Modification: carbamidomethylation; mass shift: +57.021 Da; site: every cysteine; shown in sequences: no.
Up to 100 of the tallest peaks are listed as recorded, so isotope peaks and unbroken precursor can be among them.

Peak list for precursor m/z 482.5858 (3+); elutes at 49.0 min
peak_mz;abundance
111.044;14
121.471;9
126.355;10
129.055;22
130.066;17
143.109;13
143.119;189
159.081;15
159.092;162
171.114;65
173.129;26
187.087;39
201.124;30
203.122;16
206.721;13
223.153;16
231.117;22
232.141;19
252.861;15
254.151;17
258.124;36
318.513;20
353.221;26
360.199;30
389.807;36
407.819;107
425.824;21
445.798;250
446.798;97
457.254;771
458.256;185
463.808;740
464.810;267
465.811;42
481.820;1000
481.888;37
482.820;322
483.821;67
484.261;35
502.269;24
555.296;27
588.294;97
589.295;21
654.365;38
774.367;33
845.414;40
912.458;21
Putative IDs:
1. AVTVMVAWMPQGR, probability 99%
Formula: C64H104N18O16S2 | Error: +2.5 ppm | Source protein: E3 ubiquitin-protein ligase MARCHF6 (MARCHF6, O60337) | Location: 691-703 | Species: Homo sapiens | Neutral mass: 1444.736 Da | Order not shown by the fragments: A1-V2, T3-M5, G12-R13
Interpreted peaks:
143.119,a(2)
159.092,imm. W
171.114,b(2)
173.129,internal VT-CO
201.124,internal VT
203.122,internal VM-CO
231.117,internal VM
232.141,y(2)
254.151,b(3)-H2O
258.124,internal AW
353.221,b(4)-H2O
360.199,y(3)
457.254,y(4)
458.256,y(4) iso1
484.261,b(5)-H2O
502.269,b(5)
588.294,y(5)
589.295,y(5) iso1
654.365,b(7)-H2O
774.367,y(6)
845.414,y(7)

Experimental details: The biological material was derived from Homo sapiens. The protease here was trypsin. The peptide ions were fragmented by HCD.